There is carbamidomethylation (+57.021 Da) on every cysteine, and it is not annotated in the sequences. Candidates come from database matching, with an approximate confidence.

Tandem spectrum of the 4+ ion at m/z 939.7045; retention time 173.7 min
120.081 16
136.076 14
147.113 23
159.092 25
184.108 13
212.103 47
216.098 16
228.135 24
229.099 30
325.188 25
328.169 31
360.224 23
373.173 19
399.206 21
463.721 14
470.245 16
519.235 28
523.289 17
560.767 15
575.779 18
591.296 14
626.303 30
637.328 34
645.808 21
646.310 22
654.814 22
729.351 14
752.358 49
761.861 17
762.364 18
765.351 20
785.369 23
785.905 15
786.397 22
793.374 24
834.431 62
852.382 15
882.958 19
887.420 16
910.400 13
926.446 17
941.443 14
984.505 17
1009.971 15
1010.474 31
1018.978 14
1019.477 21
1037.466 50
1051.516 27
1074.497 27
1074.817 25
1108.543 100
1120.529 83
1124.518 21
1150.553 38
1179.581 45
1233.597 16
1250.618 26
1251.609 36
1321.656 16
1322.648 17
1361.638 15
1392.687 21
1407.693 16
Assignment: VQAEHAESGQLTGVDLNTGEPMVAAAAGIWDNYNVK, confident, 99%
Precursor mass error: -0.2 ppm | Intensity explained: 66% | Backbone bonds with an ion: 21 of 35 | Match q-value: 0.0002 | Neutral mass: 3754.789 Da | Order not fixed by the main ion series: V1-Q2, A3-E7, G9-Q10, L16-E20, P21-V23, I29-W30, N34-V35
Annotated peaks:
| m/z | ion |
|---|---|
| 147.11 | y1 |
| 360.22 | y3 |
| 523.29 | y4 |
| 637.33 | y5 |
| 752.36 | y6 |
| 1051.52 | y8 |
| 1108.54 | y9 |
| 1179.58 | y10 |
| 1250.62 | y11 |
| 1321.66 | y12 |
| 1392.69 | y13 |
| 228.14 | b2 |
| 765.35 | b7 |
| 852.38 | b8 |
| 1037.47 | b10 |
| 519.24 | b10^2+ |
| 1150.55 | b11 |
| 575.78 | b11^2+ |
| 1251.61 | b12 |
| 626.30 | b12^2+ |
| 654.81 | b13^2+ |
| 1407.69 | b14 |
| 761.86 | b15^2+ |
| 1018.98 | b20^2+ |
| 1233.60 | b12-18 |
| 645.81 | b13-18^2+ |
| 1009.97 | b20-18^2+ |
| 1010.47 | b20-17^2+ |
| 1124.52 | b22-17^2+ |
| 216.10 | internal NT |
| 229.10 | internal PM |
| 328.17 | internal PMV |
| 373.17 | internal TGVD |
| 399.21 | internal PMVA |
| 470.25 | internal PMVAA |
| 136.08 | Y immonium |
| 159.09 | W immonium |
| 646.31 | b13-18^2+ isotope |
| 762.36 | b15^2+ isotope |
| 1019.48 | b20^2+ isotope |
| 1322.65 | y12 isotope |

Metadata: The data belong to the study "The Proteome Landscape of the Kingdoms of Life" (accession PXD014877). Experimental condition: organism: Gallus gallus; fraction: high-pH fraction 7. Protease used: trypsin. Instrument: Q Exactive (fragmentation by HCD).